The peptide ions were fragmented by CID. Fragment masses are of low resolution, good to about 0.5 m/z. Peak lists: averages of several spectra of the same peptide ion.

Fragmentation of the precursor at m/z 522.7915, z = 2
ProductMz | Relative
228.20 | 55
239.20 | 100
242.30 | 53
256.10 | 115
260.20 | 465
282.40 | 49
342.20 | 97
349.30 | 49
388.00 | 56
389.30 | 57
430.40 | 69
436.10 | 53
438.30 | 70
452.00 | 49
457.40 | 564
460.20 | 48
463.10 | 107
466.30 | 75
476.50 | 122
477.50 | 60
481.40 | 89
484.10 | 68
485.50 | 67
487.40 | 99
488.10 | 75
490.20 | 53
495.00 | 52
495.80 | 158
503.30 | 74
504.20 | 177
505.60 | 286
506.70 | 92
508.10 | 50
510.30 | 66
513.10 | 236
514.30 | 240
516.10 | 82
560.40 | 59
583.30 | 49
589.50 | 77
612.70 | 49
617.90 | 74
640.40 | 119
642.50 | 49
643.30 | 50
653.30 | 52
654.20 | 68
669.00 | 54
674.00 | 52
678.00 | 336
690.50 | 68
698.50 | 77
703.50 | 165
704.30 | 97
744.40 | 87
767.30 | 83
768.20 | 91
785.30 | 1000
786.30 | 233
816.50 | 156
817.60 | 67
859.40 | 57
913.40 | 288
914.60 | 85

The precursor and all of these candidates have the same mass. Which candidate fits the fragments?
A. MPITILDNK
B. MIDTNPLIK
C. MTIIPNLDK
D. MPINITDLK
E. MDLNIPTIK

Answer: D
Match counts for b and y ions: 6 for A, 4 for B, 2 for C, 9 for D and 4 for E.

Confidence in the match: high, 99%
Fragment annotation: y2+ at 260.20, b3+ at 342.20, b4-H2O+ at 438.30, y8++ at 457.40, y4+ at 476.50, y5+ at 589.50, b6-NH3+ at 653.30, y6+ at 703.50, b7-H2O+ at 767.30, b7+ at 785.30, b7+ isotope at 786.30, y7+ at 816.50, y7+ isotope at 817.60, y8+ at 913.40, y8+ isotope at 914.60